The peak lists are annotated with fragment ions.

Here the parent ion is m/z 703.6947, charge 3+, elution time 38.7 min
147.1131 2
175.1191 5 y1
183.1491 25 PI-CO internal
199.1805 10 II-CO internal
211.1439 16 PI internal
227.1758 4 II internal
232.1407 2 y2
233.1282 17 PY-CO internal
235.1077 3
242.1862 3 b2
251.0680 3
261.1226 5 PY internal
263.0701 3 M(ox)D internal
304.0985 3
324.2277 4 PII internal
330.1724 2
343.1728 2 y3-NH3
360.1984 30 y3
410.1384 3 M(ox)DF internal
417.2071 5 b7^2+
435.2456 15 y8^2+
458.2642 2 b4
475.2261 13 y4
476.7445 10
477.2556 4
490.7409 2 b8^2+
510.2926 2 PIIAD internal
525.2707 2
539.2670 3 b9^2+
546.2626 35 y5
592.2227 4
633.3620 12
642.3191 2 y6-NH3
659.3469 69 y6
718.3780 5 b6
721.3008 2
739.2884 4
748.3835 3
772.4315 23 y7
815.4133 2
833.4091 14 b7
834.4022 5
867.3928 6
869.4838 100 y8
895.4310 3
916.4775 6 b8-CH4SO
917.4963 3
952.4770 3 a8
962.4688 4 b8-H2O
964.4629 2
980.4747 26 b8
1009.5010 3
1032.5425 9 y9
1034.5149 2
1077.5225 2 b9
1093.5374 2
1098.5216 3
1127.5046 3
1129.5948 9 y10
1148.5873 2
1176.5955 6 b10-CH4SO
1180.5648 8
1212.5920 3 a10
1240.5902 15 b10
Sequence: IKTDLM(ox)DFPYPIIADQGR
Confidence: 0.99
Could also be: -
Modifications: oxidation on M6
Calculated monoisotopic mass: 2108.0612 Da
Precursor error: +0.5 ppm
Intensity explained: 83%
Peptide ends: one end was not made by the enzyme

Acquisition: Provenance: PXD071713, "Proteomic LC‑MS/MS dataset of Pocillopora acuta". Taxonomy: Pocillopora acuta. Conditions of this sample: material: whole larvae (pool of 10); time: planula larva. Protein cleavage by trypsin. Instrument: Q Exactive HF (fragmentation by HCD).